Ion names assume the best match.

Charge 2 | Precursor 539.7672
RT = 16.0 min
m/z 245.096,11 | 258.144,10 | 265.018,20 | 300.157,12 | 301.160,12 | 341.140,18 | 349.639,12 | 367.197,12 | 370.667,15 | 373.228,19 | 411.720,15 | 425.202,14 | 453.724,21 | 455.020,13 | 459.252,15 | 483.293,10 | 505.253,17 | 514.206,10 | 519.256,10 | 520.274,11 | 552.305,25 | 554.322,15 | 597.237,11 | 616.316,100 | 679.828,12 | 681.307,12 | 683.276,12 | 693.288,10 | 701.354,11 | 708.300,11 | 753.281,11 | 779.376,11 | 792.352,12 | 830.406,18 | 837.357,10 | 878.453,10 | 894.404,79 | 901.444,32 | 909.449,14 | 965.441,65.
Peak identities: y2-NH3 258.144 | b3 300.157 | y4 519.256 | y5 616.316 | y6 779.376 | y7-CH4SO 830.406 | y7 894.404 | y8-CH4SO 901.444 | y8 965.441
Candidates: {"IADYPM(ox)PQK": "99%"}
Chemical formula: C48H75N11O15S; Monoisotopic mass: 1077.5165 Da; Mass error: +3.1 ppm; Matched intensity: 45%; Bond coverage: 5 of 8; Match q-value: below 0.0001; Taxon: Brucella abortus

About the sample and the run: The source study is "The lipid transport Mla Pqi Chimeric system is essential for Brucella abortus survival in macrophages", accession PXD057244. Species: Brucella abortus. The sample: material: cell lysate; extract: Strep-tag affinity pull-down of MpcA (MagStrep XT beads). Protein digestion was performed with trypsin. MS used: timsTOF Pro.